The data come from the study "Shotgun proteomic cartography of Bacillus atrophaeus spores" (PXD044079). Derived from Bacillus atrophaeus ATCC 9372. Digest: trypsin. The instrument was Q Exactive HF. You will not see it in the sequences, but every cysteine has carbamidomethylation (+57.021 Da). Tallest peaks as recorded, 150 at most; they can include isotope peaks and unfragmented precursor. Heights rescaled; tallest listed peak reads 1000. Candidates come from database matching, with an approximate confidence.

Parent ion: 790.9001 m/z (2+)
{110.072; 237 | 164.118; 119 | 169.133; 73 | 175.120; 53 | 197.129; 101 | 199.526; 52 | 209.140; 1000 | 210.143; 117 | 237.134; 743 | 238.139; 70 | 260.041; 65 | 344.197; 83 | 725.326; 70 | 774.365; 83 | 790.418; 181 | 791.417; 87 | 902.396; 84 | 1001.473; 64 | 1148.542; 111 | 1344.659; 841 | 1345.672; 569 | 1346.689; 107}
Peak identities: y8 (902.396), y9 (1001.473), y10 (1148.542), y12 (1344.659), b2 (237.134), a2 (209.140), internal VP-CO (169.133), internal VP (197.129), internal PVF (344.197), immonium H (110.072), a2 M+1 (210.143), b2 M+1 (238.139), y12 M+1 (1345.672)
Top hit: HVPVFVSEDMVGHK
Reliability: 90%
Modified residues: none
Monoisotopic mass: 1579.7817 Da
Precursor mass error: +2.5 ppm
Intensity explained: 83%
From protein: Small ribosomal subunit protein uS19 (rpsS, A0ABM5M3T6)
Position in protein: 57-70
Stretches of unproven order: H1-V2, P3-V4, S7-K14